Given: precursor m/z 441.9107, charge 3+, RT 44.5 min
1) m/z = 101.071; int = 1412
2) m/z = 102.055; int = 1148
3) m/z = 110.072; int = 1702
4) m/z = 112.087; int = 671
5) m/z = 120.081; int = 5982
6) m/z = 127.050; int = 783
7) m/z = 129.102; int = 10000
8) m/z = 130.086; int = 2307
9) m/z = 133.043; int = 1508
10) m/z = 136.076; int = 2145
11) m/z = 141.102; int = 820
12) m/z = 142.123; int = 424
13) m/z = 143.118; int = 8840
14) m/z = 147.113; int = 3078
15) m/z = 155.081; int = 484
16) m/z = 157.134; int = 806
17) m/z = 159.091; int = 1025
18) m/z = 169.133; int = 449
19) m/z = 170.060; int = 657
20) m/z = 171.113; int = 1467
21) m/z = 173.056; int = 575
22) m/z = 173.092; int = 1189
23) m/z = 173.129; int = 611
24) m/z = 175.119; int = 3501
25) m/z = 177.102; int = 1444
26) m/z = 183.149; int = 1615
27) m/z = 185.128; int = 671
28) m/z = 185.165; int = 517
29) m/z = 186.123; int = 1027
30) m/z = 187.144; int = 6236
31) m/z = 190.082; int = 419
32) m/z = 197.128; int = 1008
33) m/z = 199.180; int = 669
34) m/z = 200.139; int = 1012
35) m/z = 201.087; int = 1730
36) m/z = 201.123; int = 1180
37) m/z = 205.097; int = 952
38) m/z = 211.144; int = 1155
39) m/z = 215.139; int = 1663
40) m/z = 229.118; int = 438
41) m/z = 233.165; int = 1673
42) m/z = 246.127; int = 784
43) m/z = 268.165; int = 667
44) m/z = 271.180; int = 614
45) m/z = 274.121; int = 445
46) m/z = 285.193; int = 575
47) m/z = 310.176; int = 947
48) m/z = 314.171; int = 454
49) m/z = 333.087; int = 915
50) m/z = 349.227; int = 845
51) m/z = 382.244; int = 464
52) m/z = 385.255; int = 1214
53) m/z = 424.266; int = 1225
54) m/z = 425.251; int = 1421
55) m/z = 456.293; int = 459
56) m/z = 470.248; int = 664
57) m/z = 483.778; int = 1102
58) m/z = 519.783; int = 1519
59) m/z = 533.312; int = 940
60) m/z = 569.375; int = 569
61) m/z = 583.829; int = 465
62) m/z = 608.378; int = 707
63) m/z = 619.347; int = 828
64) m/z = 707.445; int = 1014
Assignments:
m/z 175.119: y(1)
m/z 110.072: Imm-H
m/z 519.783: y(8)^2+
m/z 101.071: Imm-Q
m/z 102.055: Imm-E
m/z 112.087: Imm-R-NH3
m/z 470.248: y(7)^2+
m/z 271.180: y(2)-NH3
m/z 314.171: b(5)^2+
Best match: REVEIQSH[Carbamidomethyl]LR
Confidence in the match: outside chance
Other contenders: [Carbamidomethyl]-REVEIQSHLR, outside chance
The fragments leave the site open.
Precursor neutral mass: 1322.710 Da

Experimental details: Sampled organism(s): Homo sapiens. Conditions of this sample: strain: VM-CUB-1; material: cultured cells; genotype: empty vector control; health: urothelial carcinoma; medium: DMEM GlutaMAX with 10% fetal calf serum. Digestion of the proteins employed trypsin. Data were collected with HCD fragmentation on Q Exactive.